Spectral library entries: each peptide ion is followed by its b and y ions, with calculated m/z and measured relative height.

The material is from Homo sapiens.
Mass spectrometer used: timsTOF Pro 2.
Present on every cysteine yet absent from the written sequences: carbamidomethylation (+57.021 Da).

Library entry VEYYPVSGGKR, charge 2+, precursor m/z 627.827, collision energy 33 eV
229.12 | 0.29 = b2+; 360.24 | 0.39 = y3+; 392.18 | 0.50 = b3+; 417.26 | 0.43 = y4+; 504.29 | 0.28 = y5+;
555.24 | 0.34 = b4+; 603.36 | 0.20 = y6+; 652.30 | 0.23 = b5+; 700.41 | 1.00 = y7+; 751.37 | 0.18 = b6+;
838.40 | 0.40 = b7+; 863.47 | 0.34 = y8+; 895.42 | 0.13 = b8+; 1026.54 | 0.17 = y9+; 1155.58 | 0.27 = y10+

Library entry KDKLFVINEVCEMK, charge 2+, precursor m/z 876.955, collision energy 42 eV
372.22 | 0.63 = b3+; 407.20 | 0.43 = y3+; 485.31 | 0.39 = b4+; 567.23 | 0.59 = y4+; 632.38 | 0.52 = b5+;
666.29 | 0.61 = y5+; 731.45 | 0.61 = b6+; 795.34 | 1.00 = y6+; 844.53 | 0.55 = b7+; 909.38 | 0.74 = y7+;
1022.46 | 0.43 = y8+; 1121.53 | 0.54 = y9+; 1268.60 | 0.57 = y10+; 1346.71 | 0.49 = b11+; 1381.69 | 0.30 = y11+;
1475.76 | 0.18 = b12+

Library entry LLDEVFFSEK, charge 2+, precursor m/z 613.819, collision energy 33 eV
363.19 | 0.66 = y3+; 471.24 | 0.55 = b4+; 510.26 | 0.42 = y4+; 570.31 | 0.63 = b5+; 657.32 | 0.54 = y5+;
717.38 | 0.07 = b6+; 756.39 | 0.65 = y6+; 885.44 | 0.22 = y7+; 1000.46 | 1.00 = y8+; 1113.55 | 0.66 = y9+

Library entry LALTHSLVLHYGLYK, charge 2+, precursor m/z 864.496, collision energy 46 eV
399.26 | 0.47 = b4+; 423.26 | 0.51 = y3+; 480.28 | 1.00 = y4+; 536.32 | 0.44 = b5+; 623.35 | 0.42 = b6+;
643.34 | 0.54 = y5+; 736.44 | 0.67 = b7+; 780.40 | 0.50 = y6+; 835.50 | 0.64 = b8+; 893.49 | 0.14 = y7+;
948.59 | 0.46 = b9+; 992.56 | 0.51 = y8+; 1085.65 | 0.15 = b10+; 1105.64 | 0.26 = y9+; 1192.67 | 0.44 = y10+;
1248.71 | 0.15 = b11+; 1329.73 | 0.35 = y11+; 1430.78 | 0.05 = y12+